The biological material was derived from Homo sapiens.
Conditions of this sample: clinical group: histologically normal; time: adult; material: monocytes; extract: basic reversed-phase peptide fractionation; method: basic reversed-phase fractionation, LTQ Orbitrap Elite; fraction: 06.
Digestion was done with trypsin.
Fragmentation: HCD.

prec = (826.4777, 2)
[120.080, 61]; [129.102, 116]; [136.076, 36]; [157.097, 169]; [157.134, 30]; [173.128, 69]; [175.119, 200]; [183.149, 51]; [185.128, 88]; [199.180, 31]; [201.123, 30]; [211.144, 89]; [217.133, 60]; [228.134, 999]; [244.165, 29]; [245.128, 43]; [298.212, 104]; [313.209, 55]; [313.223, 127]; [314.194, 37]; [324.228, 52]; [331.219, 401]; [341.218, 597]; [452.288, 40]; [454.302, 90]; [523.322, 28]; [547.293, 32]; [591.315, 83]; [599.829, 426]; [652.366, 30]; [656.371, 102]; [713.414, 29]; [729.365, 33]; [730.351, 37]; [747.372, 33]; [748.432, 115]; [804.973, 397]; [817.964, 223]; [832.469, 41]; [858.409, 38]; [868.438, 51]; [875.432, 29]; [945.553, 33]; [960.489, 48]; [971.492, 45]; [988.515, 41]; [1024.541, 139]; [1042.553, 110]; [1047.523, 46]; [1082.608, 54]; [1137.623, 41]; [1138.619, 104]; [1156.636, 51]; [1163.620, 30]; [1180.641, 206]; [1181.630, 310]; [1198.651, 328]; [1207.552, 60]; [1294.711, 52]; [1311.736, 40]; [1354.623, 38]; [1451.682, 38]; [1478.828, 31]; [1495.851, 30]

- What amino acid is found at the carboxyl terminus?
  It is arginine (R).

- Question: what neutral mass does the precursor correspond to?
  By the relation M = (m/z − 1.00728) × 2, M is 1650.941 Da.

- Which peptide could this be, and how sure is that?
  [Carbamyl]-IALLPLLQAETDRR - 99%

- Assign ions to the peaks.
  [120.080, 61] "unknown"; [129.102, 116] "a1"; [136.076, 36] "unknown"; [157.097, 169] "b1"; [157.134, 30] "int. AL-CO"; [173.128, 69] "unknown"; [175.119, 200] "y1"; [183.149, 51] "int. LP-CO"; [185.128, 88] "int. AL"; [199.180, 31] "unknown"; [201.123, 30] "unknown"; [211.144, 89] "int. LP"; [217.133, 60] "unknown"; [228.134, 999] "b2"; [244.165, 29] "unknown"; [245.128, 43] "unknown"; [298.212, 104] "int. ALL"; [313.209, 55] "y2-H2O"; [313.223, 127] "a3"; [314.194, 37] "y2-NH3"; [324.228, 52] "int. LLP"; [331.219, 401] "y2"; [341.218, 597] "b3"; [452.288, 40] "int. PLLQ"; [454.302, 90] "b4"; [523.322, 28] "int. PLLQA"; [547.293, 32] "y4"; [591.315, 83] "y10-NH3++"; [599.829, 426] "y10++"; [652.366, 30] "int. PLLQAE"; [656.371, 102] "y11++"; [713.414, 29] "unknown"; [729.365, 33] "y6-H2O"; [730.351, 37] "y6-NH3"; [747.372, 33] "y6"; [748.432, 115] "y13++"; [804.973, 397] "unknown"; [817.964, 223] "prec-NH3++"; [832.469, 41] "unknown"; [858.409, 38] "y7-NH3"; [868.438, 51] "unknown"; [875.432, 29] "y7"; [945.553, 33] "unknown"; [960.489, 48] "unknown"; [971.492, 45] "y8-NH3"; [988.515, 41] "y8"; [1024.541, 139] "unknown"; [1042.553, 110] "unknown"; [1047.523, 46] "unknown"; [1082.608, 54] "unknown"; [1137.623, 41] "unknown"; [1138.619, 104] "unknown"; [1156.636, 51] "unknown"; [1163.620, 30] "unknown"; [1180.641, 206] "y10-H2O"; [1181.630, 310] "y10-NH3"; [1198.651, 328] "y10"; [1207.552, 60] "unknown"; [1294.711, 52] "y11-NH3"; [1311.736, 40] "y11"; [1354.623, 38] "unknown"; [1451.682, 38] "unknown"; [1478.828, 31] "y13-NH3"; [1495.851, 30] "y13"

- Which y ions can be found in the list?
  y1, y2, y4, y6, y7, y8, y10, y11 and y13.

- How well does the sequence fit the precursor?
  Taking 826.4781 as the calculated m/z, the error equals -0.5 ppm.

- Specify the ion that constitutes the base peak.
  The ion at m/z 228.134 is b2, corresponding to the first 2 residues (IA), charge 1+.

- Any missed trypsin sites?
  Total missed: 1 (after R13).